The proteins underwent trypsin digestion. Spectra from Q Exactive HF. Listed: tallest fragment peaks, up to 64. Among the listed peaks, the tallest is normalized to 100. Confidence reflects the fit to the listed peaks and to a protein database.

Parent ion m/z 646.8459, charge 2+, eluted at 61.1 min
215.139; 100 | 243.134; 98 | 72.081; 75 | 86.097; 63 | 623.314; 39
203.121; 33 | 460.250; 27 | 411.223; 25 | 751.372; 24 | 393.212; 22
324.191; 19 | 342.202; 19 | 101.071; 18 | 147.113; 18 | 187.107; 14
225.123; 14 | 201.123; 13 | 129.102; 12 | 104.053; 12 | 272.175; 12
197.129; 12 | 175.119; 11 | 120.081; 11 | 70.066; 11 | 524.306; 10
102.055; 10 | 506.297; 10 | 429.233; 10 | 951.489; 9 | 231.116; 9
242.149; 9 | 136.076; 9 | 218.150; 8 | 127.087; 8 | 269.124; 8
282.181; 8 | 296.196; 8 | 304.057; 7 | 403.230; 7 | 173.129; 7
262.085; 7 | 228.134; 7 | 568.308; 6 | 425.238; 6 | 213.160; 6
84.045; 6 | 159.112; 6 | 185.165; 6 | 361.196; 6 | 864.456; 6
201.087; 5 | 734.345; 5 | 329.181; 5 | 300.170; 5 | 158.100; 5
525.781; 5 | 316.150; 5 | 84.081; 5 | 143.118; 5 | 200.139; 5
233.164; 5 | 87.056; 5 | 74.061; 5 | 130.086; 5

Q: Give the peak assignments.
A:
- 147.113: y1
- 218.150: y2
- 403.230: y5
- 460.250: y6
- 623.314: y7
- 751.372: y8
- 864.456: y9
- 951.489: y10
- 525.781: y11 2+
- 243.134: b2
- 342.202: b3
- 429.233: b4
- 129.102: y1-H2O
- 130.086: y1-NH3
- 200.139: y2-H2O
- 201.123: y2-NH3
- 329.181: y4-NH3
- 734.345: y8-NH3
- 225.123: b2-H2O
- 324.191: b3-H2O
- 411.223: b4-H2O
- 524.306: b5-H2O
- 102.055: a1
- 215.139: a2
- 159.112: int VS-CO
- 185.165: int IV-CO
- 187.107: int VS
- 213.160: int IV
- 242.149: int LQ
- 72.081: imm(V)
- 84.045: imm(E-H2O)
- 84.081: imm(K-NH3)
- 86.097: imm(L/I)
- 101.071: imm(Q)
- 136.076: imm(Y)

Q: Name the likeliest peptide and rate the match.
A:
* EIVSLQYGGGAAK (prob. 99%)

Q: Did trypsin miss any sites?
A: No missed sites.

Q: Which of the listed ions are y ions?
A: y1, y2, y5, y6, y7, y8, y9, y10 and y11.